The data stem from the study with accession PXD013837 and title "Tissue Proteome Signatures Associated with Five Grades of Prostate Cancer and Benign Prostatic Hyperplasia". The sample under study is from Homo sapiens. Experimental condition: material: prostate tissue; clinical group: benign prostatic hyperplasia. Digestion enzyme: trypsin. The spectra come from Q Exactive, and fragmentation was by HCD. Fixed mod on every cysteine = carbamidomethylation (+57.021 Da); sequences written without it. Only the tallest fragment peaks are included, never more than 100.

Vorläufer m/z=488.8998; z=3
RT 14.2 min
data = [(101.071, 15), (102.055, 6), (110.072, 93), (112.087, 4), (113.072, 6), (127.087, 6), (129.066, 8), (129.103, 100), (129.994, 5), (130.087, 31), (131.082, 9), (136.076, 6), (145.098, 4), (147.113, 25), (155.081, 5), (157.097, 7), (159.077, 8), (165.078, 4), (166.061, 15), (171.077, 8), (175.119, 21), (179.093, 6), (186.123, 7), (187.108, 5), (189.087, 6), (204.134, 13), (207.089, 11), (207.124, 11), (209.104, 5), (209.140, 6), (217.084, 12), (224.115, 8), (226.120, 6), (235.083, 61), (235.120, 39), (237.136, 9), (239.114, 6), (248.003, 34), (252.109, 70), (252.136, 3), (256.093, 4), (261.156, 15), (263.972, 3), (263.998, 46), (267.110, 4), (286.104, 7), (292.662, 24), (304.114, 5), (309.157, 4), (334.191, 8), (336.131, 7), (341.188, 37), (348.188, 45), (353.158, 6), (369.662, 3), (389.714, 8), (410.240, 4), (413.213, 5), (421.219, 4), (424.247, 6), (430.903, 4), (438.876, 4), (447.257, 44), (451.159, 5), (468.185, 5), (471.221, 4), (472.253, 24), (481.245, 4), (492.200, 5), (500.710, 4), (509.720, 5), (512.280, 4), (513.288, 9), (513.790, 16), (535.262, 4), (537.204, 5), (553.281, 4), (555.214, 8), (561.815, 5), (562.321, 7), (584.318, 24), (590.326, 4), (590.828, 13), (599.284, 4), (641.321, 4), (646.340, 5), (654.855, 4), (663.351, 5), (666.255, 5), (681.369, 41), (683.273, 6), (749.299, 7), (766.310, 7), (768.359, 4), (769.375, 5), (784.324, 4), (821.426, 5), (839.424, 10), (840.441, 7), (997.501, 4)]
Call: NHTDSAGTPHVSGGK, near certain, 99%
Mods: none
Molecular formula: C59H93N21O23
Precursor mass error: +1.5 ppm
Matched intensity: 68%
Bond coverage: 12 of 14
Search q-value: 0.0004
Protein: Sickle tail protein homolog (KIAA1217, Q5T5P2)
Species: Homo sapiens
Stretches of unproven order: N1-H2, A6-G7
Peaks accounted for: y1+ 147.113, y2+ 204.134, y3+ 261.156, y3++ 131.082, y4+ 348.188, y5+ 447.257, y6+ 584.318, y6++ 292.662, y7+ 681.369, y7++ 341.188, y11+ 997.501, b2+ 252.109, b3+ 353.158, b4+ 468.185, b5+ 555.214, b7+ 683.273, b8+ 784.324, b10++ 509.720, y1-H2O+ 129.103, y1-NH3+ 130.087, y2-H2O+ 186.123, y2-NH3+ 187.108, y9-H2O+ 821.426, b2-NH3+ 235.083, b3-NH3+ 336.131, b4-NH3+ 451.159, b5-H2O+ 537.204, b7-NH3+ 666.255, b8-H2O+ 766.310, a2+ 224.115, int(AG-CO) 101.071, int(AG) 129.066, int(SA) 159.077, int(TD-CO) 189.087, int(PH-CO) 207.124, int(HV-CO) 209.140, int(TD) 217.084, int(PH) 235.120, int(HV) 237.136, int(HT) 239.114, int(TDS-H2O) 286.104, int(TDS) 304.114, int(PHV) 334.191, int(PHVS) 421.219, int(PHVSGG) 535.262, imm(H) 110.072